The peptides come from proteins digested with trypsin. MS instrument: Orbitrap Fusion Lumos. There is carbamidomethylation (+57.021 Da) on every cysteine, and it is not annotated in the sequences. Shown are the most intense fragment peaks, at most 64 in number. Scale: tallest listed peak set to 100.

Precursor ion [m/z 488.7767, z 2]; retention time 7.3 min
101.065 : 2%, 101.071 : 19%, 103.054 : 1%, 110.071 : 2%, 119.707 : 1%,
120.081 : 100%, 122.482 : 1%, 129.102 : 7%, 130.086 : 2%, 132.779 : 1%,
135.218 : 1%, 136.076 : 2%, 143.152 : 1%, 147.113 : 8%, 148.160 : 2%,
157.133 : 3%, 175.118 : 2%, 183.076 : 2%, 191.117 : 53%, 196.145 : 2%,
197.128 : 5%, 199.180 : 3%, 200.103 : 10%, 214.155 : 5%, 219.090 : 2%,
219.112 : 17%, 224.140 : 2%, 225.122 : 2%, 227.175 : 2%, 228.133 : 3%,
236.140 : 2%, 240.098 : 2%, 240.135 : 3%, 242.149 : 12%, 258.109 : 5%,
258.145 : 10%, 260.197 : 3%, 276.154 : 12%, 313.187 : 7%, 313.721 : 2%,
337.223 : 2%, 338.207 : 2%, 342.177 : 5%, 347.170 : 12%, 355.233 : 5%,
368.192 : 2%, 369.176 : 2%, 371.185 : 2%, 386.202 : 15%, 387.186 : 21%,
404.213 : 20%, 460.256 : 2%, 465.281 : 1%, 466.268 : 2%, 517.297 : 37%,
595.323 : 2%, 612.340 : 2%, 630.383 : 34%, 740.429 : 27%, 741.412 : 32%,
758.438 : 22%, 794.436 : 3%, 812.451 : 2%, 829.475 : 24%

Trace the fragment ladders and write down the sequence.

With a charge of 2+, the precursor at m/z 488.7767 amounts to 975.539 Da as a neutral molecule.

We read the y series from the C-terminus, starting from water plus a proton (19.018):
y1 147.113: +128.095 = K
y2 276.154: +129.041 = E
y3 404.213: +128.059 = Q
y4 517.297: +113.084 = L/I
y5 630.383: +113.086 = L/I
y6 758.438: +128.055 = Q
y7 829.475: +71.037 = A
From the final y ion to the whole peptide (MH+): 147.07 = F

b series, reading in from the N-terminus, initial value a proton (1.007):
b2 219.112: +218.105 = a gap that fits A + F (order open)
b3 347.170: +128.058 = Q
b4 460.256: +113.086 = L/I

Sequence matched: FAQIIQEK (theoretical mass 975.539 Da). The steps do not tell L from I, so the letters chosen there are not shown by the ladders.

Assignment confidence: strong
Close rivals: FAQLIQEK (very weak)
Explained peaks, assuming the first:
- 147.113: y1
- 276.154: y2
- 404.213: y3
- 517.297: y4
- 630.383: y5
- 758.438: y6
- 829.475: y7
- 219.112: b2
- 347.170: b3
- 460.256: b4
- 129.102: y1-H2O
- 130.086: y1-NH3
- 258.145: y2-H2O
- 386.202: y3-H2O
- 387.186: y3-NH3
- 740.429: y6-H2O
- 741.412: y6-NH3
- 812.451: y7-NH3
- 191.117: a2
- 199.180: int. II-CO
- 200.103: int. AQ
- 214.155: int. QI-CO
- 227.175: int. II
- 240.098: int. QE-H2O
- 242.149: int. QI
- 258.109: int. QE
- 313.187: int. AQI
- 355.233: int. QII
- 101.071: imm. Q
- 120.081: imm. F